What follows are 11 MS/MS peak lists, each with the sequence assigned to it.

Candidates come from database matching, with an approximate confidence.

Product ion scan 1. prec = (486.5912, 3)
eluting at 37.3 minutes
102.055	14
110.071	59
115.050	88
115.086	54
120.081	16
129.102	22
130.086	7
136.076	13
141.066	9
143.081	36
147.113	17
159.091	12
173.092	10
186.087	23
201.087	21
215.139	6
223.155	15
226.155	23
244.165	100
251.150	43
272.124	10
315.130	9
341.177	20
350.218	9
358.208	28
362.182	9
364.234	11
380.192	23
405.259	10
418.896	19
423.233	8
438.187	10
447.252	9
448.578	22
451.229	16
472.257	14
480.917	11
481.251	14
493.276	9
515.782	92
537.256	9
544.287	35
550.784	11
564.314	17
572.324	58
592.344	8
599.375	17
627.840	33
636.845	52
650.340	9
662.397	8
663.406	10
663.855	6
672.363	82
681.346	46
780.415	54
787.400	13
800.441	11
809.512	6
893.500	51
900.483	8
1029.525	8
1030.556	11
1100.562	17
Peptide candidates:
  [+43.0058]-AAELHLVHWNPK [almost certain]
Modified residues: carbamylation on the N-terminus
Precursor mass error: -3.9 ppm
Protein match: Carbonic anhydrase 3 (CA3, P07451)
Organism: Homo sapiens
Identified fragments: immonium E 102.055, immonium H 110.071, b1 115.050, y1-H2O 129.102, y1-NH3 130.086, y1 147.113, immonium W 159.091, internal AE-CO 173.092, b2 186.087, internal AE 201.087, internal LH-CO 223.155, y2-H2O 226.155, y2 244.165, internal LH 251.150, b3 315.130, y5^2+ 341.177, internal HLV 350.218, y3 358.208, internal ELH-H2O 362.182, internal LHL 364.234, internal ELH 380.192, internal HWN 438.187, y7^2+ 447.252, y11^3+ 448.578, internal AELH 451.229, prec-NH3^3+ 480.917, prec-NH3^3+ isotope 481.251, internal ELHL 493.276, y8^2+ 515.782, internal VHWN 537.256, y4 544.287, b9^2+ 550.784, y9^2+ 572.324, y10-H2O^2+ 627.840, y10^2+ 636.845, y11-NH3^2+ 663.855, y11^2+ 672.363, y5 681.346, y6 780.415, y7 893.500, y8 1030.556, b9 1100.562

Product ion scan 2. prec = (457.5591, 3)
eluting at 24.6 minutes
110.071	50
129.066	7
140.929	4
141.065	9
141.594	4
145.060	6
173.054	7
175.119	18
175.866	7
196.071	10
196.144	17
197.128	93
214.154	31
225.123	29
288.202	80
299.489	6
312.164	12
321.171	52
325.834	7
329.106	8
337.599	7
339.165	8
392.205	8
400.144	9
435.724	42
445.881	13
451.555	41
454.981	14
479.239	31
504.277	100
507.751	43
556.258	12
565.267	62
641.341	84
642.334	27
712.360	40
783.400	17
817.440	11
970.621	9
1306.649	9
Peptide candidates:
  QLN[+0.9840]GSSAAHSEIR [highly likely]
Modified residues: deamidation on N3
Precursor mass error: -2.3 ppm
Protein match: Protein FAM118B (FAM118B, Q9BPY3)
Organism: Homo sapiens
Identified fragments: immonium H 110.071, internal GS 145.060, internal N[+0.9840]G 173.054, y1 175.119, a2 214.154, b2-NH3 225.123, y2 288.202, y5-H2O^2+ 312.164, y5^2+ 321.171, b3-H2O 339.165, y7^2+ 392.205, y8^2+ 435.724, prec-H2O^3+ 451.555, y9^2+ 479.239, y4 504.277, y10^2+ 507.751, y11-H2O^2+ 556.258, y11^2+ 565.267, y5 641.341, y7 783.400

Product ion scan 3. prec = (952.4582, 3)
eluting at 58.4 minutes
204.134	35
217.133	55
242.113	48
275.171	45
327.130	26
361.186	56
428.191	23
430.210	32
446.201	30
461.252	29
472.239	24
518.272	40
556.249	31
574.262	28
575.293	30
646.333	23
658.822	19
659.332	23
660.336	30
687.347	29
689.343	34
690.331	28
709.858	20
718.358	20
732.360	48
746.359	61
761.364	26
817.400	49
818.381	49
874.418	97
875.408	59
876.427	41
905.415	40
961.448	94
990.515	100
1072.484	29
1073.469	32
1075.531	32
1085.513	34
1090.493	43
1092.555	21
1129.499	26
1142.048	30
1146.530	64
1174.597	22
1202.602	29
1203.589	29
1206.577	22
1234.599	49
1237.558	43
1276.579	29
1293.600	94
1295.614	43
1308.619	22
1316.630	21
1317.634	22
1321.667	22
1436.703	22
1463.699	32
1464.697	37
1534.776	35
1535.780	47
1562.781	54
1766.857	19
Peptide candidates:
  SGPFGQIFRPDNFVFGQSGAGNNWAKG [almost certain]
Modified residues: none
Precursor mass error: -1.7 ppm
Identified fragments: y2 204.134, b3 242.113, y3 275.171, internal PDN 327.130, internal NFV 361.186, b5-H2O 428.191, internal PFGQ 430.210, b5 446.201, y4 461.252, b6-H2O 556.249, b6 574.262, y5 575.293, b12^2+ 658.822, b7 687.347, y6 689.343, b13^2+ 732.360, y7 746.359, y15-H2O^2+ 761.364, y8 817.400, y16-H2O^2+ 818.381, y9 874.418, y10 961.448, b9 990.515, y11-NH3 1072.484, y12-NH3 1129.499, y12 1146.530, a11 1174.597, b11 1202.602, y13-NH3 1276.579, y13 1293.600, b12 1316.630, b25-H2O^2+ 1317.634, b13 1463.699, b13 isotope 1464.697, a14 1534.776, a14 isotope 1535.780, b14 1562.781, b16 1766.857

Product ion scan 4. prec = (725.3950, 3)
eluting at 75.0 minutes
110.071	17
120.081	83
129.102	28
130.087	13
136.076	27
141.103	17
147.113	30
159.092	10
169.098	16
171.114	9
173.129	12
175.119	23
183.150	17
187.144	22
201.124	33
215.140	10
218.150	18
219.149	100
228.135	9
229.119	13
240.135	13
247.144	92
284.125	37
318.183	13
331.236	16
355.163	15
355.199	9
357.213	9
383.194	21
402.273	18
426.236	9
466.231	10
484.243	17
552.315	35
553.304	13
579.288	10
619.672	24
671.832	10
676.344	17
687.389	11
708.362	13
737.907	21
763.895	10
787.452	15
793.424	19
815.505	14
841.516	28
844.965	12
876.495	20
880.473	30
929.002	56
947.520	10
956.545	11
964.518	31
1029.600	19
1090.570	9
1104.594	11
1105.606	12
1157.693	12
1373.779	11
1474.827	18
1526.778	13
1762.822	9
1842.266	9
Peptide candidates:
  VFAPADVTSEKDVQTALALAK [almost certain]
Modified residues: none
Precursor mass error: +0.1 ppm
Protein match: 3-hydroxyacyl-CoA dehydrogenase type-2 (HSD17B10, Q99714)
Organism: Homo sapiens
Identified fragments: immonium F 120.081, y1-H2O 129.102, y1-NH3 130.087, internal AP-CO 141.103, y1 147.113, internal AP 169.098, y2-NH3 201.124, y2 218.150, a2 219.149, internal VQ 228.135, internal APA 240.135, b2 247.144, internal PAD 284.125, b3 318.183, y3 331.236, internal APAD 355.163, internal TALA 357.213, internal PADV 383.194, y4 402.273, internal PADVT 484.243, y18^3+ 619.672, b13-NH3^2+ 671.832, y13^2+ 687.389, y14^2+ 737.907, y15^2+ 787.452, y8 815.505, y16^2+ 844.965, y17^2+ 880.473, y18^2+ 929.002, y19^2+ 964.518, y10 1029.600, y11 1157.693, y13 1373.779, y14 1474.827

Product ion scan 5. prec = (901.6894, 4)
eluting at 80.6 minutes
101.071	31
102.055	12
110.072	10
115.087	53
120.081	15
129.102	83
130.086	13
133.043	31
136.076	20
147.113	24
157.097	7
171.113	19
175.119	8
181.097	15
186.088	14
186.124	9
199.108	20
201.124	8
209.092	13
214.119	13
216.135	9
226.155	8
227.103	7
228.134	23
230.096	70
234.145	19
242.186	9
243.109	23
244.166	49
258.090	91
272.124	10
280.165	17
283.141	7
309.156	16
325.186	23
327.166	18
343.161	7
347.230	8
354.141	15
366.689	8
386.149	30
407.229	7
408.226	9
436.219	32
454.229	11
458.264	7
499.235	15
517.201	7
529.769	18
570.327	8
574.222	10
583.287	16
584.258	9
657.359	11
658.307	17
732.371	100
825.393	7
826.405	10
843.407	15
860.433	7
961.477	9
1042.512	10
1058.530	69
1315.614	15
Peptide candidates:
  EPVQFKDC[+57.0215]GSVDGVIKEVNVSPC[+57.0215]PTQPC[+57.0215]QLSK at M+1 [highly likely]
Modified residues: carbamidomethylation on C8, carbamidomethylation on C23 and carbamidomethylation on C28
Protein match: NPC intracellular cholesterol transporter 2 (NPC2, P61916)
Organism: Homo sapiens
Identified fragments: immonium Q 101.071, a1 102.055, immonium F 120.081, y1-H2O 129.102, y1-NH3 130.086, immonium C(cam) 133.043, y1 147.113, a2 199.108, b2-H2O 209.092, y2-H2O 216.135, b2 227.103, y2 234.145, internal VDG 272.124, y5-H2O^2+ 309.156, internal PVQ 325.186, internal PTQ 327.166, internal EVN 343.161, y3 347.230, y6^2+ 366.689, internal QPC[+57.0215] 386.149, b4-H2O 436.219, b4 454.229, y4-NH3 458.264, internal PC[+57.0215]QL 499.235, y9^2+ 529.769, b5-H2O 583.287, y11^2+ 658.307, y6 732.371, b7-H2O 826.405, y7-NH3 843.407, y7 860.433, y8 961.477, b19-H2O^2+ 1042.512, y9 1058.530, y11 1315.614

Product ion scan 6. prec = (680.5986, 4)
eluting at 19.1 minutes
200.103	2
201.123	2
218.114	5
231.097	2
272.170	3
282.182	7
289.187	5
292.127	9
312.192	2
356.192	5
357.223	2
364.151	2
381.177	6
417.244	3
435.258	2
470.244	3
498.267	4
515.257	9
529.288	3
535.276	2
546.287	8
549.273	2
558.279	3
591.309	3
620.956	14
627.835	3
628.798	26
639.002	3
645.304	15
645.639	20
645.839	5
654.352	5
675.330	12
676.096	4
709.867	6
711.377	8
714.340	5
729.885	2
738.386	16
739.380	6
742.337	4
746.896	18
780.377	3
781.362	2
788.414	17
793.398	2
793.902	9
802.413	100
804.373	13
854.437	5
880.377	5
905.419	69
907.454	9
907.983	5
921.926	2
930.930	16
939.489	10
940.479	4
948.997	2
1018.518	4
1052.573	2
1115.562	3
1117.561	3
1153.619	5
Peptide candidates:
  VTRPQELDLTHQGQPITEEEQAAK at M+1 [highly likely]
Modified residues: none
Protein match: Ras-associated and pleckstrin homology domains-containing protein 1 (RAPH1, Q70E73)
Organism: Homo sapiens
Identified fragments: internal QA 200.103, b2 201.123, internal TE 231.097, y3 289.187, internal PIT 312.192, b6^2+ 356.192, b3 357.223, y4 417.244, b8^2+ 470.244, b14^3+ 535.276, y5 546.287, y10-H2O^2+ 549.273, y10^2+ 558.279, b17^3+ 639.002, b11^2+ 645.839, y6 675.330, prec-NH3^4+ 676.096, b12^2+ 709.867, b6 711.377, b13^2+ 738.386, b14-H2O^2+ 793.398, b14-NH3^2+ 793.902, b14^2+ 802.413, y7 804.373, y8 905.419, b8 939.489, b17-H2O^2+ 948.997, b9 1052.573, y10 1115.562, b10 1153.619

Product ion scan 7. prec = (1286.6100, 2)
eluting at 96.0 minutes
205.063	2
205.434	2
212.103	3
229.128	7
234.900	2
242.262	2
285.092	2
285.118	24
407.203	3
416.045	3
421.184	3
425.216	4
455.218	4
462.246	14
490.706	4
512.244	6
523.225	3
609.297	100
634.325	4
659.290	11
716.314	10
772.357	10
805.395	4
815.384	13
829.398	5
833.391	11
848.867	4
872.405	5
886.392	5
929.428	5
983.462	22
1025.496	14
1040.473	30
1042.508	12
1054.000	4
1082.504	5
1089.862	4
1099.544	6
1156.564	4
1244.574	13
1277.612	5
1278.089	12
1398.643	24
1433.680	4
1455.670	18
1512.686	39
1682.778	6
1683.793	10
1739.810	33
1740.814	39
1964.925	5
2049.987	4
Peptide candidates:
  FGGFGGPGGVGGLGGPGGFGPGGYPGGIHE [almost certain]
Modified residues: none
Precursor mass error: +4.8 ppm
Protein match: Keratin, type II cytoskeletal 2 epidermal (KRT2, P35908)
Organism: Homo sapiens
Identified fragments: internal GGP 212.103, y2 285.118, internal PGGVGG 425.216, y4 455.218, internal PGGIH 462.246, y5 512.244, b6 523.225, y6 609.297, b8-H2O 659.290, b9-H2O 716.314, y7 772.357, a10 805.395, b10-H2O 815.384, y8 829.398, b10 833.391, b11-H2O 872.405, y9 886.392, b12-H2O 929.428, y10 983.462, y24^2+ 1025.496, y11 1040.473, b13-H2O 1042.508, y25^2+ 1054.000, y26^2+ 1082.504, b14-H2O 1099.544, b15-H2O 1156.564, y13 1244.574, prec-H2O^2+ 1277.612, prec-NH3^2+ 1278.089, y15 1398.643, y16 1455.670, y17 1512.686, y19 1682.778, y19 isotope 1683.793, y20 1739.810, y20 isotope 1740.814, y24 2049.987

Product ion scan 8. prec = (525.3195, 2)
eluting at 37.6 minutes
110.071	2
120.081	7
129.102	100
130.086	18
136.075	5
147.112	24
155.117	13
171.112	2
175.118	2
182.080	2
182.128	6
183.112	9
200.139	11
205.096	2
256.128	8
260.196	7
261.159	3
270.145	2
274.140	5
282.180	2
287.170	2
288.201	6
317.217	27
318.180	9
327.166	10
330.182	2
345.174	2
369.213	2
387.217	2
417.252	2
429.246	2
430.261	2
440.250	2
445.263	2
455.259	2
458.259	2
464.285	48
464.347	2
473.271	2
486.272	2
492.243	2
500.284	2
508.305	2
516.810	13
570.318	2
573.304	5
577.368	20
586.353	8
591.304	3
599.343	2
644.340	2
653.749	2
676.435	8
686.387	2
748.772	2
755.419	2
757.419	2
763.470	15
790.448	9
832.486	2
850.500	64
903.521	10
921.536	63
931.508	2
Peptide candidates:
  KASSVIFGLK [almost certain]
Modified residues: none
Precursor mass error: -3.5 ppm
Protein match: Integrin-linked kinase-associated serine/threonine phosphatase 2C (ILKAP, Q9H0C8)
Organism: Homo sapiens
Identified fragments: immonium F 120.081, y1-H2O 129.102, y1-NH3 130.086, y1 147.112, internal GL 171.112, b2-H2O 182.128, b2-NH3 183.112, b2 200.139, internal FG 205.096, internal SSV-H2O 256.128, y2 260.196, internal IF 261.159, b3-NH3 270.145, internal SSV 274.140, b3 287.170, y3 317.217, internal IFG 318.180, internal ASSV 345.174, b5-H2O 455.259, y4 464.285, b5 473.271, prec-NH3^2+ 516.810, y5 577.368, b6 586.353, y6 676.435, y7 763.470, b8 790.448, y8-H2O 832.486, y8 850.500, b9 903.521, y9 921.536

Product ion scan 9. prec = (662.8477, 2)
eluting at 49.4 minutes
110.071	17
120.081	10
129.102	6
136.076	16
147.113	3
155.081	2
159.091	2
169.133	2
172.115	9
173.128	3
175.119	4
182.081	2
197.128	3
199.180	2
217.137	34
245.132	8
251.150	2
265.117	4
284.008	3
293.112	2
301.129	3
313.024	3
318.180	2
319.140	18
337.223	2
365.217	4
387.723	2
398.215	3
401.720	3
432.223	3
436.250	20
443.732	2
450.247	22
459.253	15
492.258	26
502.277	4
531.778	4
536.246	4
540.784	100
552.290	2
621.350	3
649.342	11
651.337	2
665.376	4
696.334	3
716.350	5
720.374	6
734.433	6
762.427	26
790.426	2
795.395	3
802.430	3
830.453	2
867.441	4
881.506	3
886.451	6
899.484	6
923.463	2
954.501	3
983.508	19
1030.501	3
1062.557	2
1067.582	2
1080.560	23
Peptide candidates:
  MIPPGIHFLHY [almost certain]
Modified residues: none
Precursor mass error: +0.8 ppm
Protein match: Protein AAR2 homolog (AAR2, Q9Y312)
Organism: Homo sapiens
Identified fragments: immonium H 110.071, immonium F 120.081, immonium Y 136.076, internal PG 155.081, y1 182.081, a2 217.137, b2 245.132, internal IH 251.150, y2-H2O 301.129, y2 319.140, internal IPPG 365.217, internal IHF 398.215, y3 432.223, y7^2+ 443.732, y8^2+ 492.258, internal PPGIH 502.277, y9^2+ 540.784, internal PGIHF 552.290, internal PPGIHF 649.342, internal PGIHFL 665.376, y5 716.350, y7 886.451, y8 983.508, y9 1080.560

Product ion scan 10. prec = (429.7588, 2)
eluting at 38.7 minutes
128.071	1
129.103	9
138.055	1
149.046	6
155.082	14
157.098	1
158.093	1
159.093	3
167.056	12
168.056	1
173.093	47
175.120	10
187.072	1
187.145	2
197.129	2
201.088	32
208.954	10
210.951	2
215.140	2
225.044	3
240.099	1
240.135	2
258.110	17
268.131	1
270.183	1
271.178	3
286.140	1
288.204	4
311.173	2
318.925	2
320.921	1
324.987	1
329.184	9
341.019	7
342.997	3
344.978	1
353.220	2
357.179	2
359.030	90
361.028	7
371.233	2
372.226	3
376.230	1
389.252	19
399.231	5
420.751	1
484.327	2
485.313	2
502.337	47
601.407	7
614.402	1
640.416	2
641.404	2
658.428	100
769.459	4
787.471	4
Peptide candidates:
  AEGVLTLR [almost certain]
Modified residues: none
Precursor mass error: +7.0 ppm
Protein match: Epidermal growth factor receptor kinase substrate 8-like protein 2 (EPS8L2, Q9H6S3)
Organism: Homo sapiens
Identified fragments: internal GV-CO 129.103, internal GV 157.098, y1-NH3 158.093, a2 173.093, y1 175.120, internal EG 187.072, internal LT-CO 187.145, internal LT-H2O 197.129, b2 201.088, internal LT 215.140, b3-H2O 240.099, b3 258.110, internal EGV-H2O 268.131, internal GVL 270.183, y2-NH3 271.178, internal EGV 286.140, y2 288.204, a4 329.184, b4 357.179, internal GVLT 371.233, y3-NH3 372.226, y3 389.252, prec-H2O^2+ 420.751, y4-H2O 484.327, y4-NH3 485.313, y4 502.337, y5 601.407, y6-H2O 640.416, y6-NH3 641.404, y6 658.428, y7-H2O 769.459, y7 787.471

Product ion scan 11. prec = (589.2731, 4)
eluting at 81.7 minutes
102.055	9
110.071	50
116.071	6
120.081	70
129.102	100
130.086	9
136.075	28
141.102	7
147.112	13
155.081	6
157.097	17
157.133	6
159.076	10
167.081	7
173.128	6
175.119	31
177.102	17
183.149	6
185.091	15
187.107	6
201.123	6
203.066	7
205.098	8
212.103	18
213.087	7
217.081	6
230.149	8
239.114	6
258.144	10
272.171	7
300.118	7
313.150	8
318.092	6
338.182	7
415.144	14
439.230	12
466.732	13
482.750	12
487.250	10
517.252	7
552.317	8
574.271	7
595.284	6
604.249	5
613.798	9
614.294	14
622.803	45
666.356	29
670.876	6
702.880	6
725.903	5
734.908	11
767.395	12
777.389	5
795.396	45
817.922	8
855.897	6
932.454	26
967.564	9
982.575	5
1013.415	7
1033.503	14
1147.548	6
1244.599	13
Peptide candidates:
  PSDDTKGFFDPNTHENLTYR [almost certain]
Modified residues: none
Precursor mass error: +0.9 ppm
Protein match: Plectin (PLEC, Q15149)
Organism: Homo sapiens
Identified fragments: immonium E 102.055, immonium H 110.071, immonium F 120.081, immonium Y 136.075, a2 157.097, b2-H2O 167.081, y1 175.119, internal GF-CO 177.102, b2 185.091, internal SD 203.066, internal GF 205.098, internal PN 212.103, internal DP 213.087, internal DT 217.081, internal TK 230.149, internal TH 239.114, b3 300.118, internal PNT 313.150, internal SDD 318.092, y2 338.182, b4 415.144, y3 439.230, y7^2+ 466.732, y8^2+ 517.252, y4 552.317, y9^2+ 574.271, y10-H2O^2+ 613.798, y10-NH3^2+ 614.294, y10^2+ 622.803, y5 666.356, y6-H2O 777.389, y6 795.396, y14^2+ 855.897, y7 932.454, y8 1033.503, y9 1147.548, y10 1244.599

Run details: Sample from Homo sapiens. Spectra were acquired by HCD fragmentation.